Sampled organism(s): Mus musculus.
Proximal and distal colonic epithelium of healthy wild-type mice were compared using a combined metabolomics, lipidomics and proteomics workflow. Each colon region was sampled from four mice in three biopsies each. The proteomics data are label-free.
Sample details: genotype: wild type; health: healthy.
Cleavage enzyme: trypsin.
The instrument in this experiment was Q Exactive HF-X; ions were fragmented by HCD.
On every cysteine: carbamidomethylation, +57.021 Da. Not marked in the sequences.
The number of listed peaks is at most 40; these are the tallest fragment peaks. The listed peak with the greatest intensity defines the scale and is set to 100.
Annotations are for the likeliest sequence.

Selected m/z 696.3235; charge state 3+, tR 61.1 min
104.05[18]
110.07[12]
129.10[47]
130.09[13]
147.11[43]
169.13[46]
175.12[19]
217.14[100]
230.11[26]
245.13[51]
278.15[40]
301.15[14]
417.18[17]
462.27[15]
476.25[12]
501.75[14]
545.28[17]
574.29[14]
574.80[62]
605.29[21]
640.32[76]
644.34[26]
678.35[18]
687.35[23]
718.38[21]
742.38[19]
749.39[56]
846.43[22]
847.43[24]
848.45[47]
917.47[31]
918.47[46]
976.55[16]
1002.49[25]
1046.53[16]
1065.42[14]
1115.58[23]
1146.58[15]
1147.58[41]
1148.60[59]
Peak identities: 175.12 [y1], 742.38 [y7], 110.07 [Imm-H]
Suggested sequence: HNGPEN[-17.0265]WHKDFPIANGDR (very low); else HN[-17.0265]GPENWHKDFPIANGDR (very low)
Too few site-determining ions to place the modification firmly.
Precursor neutral mass: 2085.949 Da